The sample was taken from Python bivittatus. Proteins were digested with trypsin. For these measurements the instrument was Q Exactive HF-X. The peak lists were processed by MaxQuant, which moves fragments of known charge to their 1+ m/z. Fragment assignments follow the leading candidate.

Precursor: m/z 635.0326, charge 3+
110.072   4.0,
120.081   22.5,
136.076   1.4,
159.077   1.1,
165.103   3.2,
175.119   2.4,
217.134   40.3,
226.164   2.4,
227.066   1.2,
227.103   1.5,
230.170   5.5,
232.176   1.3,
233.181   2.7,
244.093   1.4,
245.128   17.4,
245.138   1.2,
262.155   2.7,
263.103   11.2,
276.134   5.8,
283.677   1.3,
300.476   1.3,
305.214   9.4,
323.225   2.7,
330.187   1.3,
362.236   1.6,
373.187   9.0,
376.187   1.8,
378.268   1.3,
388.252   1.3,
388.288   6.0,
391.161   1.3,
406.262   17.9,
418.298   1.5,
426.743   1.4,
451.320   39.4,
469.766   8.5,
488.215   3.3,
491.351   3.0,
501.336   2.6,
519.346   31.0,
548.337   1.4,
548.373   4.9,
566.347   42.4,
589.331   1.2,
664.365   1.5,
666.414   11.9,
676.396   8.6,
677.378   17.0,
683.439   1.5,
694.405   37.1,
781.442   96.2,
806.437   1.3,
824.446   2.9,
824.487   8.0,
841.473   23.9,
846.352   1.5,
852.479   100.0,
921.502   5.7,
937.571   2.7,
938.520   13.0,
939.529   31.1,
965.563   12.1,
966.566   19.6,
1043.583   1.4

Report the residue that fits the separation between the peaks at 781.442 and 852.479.
Measured gap 71.037 versus residue mass 71.037: a match to alanine (A).

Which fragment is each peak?
Imm-F = 120.081, int PF-CO = 217.134, y1(2+) = 226.164, int QD = 244.093, int PF = 245.128, int FD = 263.103, int FQ = 276.134, y2(2+) = 283.677, whole tag = 305.214, int PFQ = 373.187, int IFD = 376.187, a1 = 378.268, int FQD = 391.161, b1 = 406.262, y1 = 451.320, y5(2+) = 469.766, int PFQD = 488.215, a2 = 491.351, b2-H2O = 501.336, b2 = 519.346, y2-H2O = 548.337, y2 = 566.347, b3 = 666.414, y3-H2O = 676.396, y3-NH3 = 677.378, y3 = 694.405, b4 = 781.442, y4-NH3 = 824.446, a5 = 824.487, y4 = 841.473, b5 = 852.479, y5-NH3 = 921.502, a6 = 937.571, y5 = 938.520, b6 = 965.563

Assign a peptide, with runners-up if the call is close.
[TMTpro]-TIFDALPFQDK[TMTpro] - very strong

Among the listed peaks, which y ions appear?
y1, y2, y3, y4 and y5.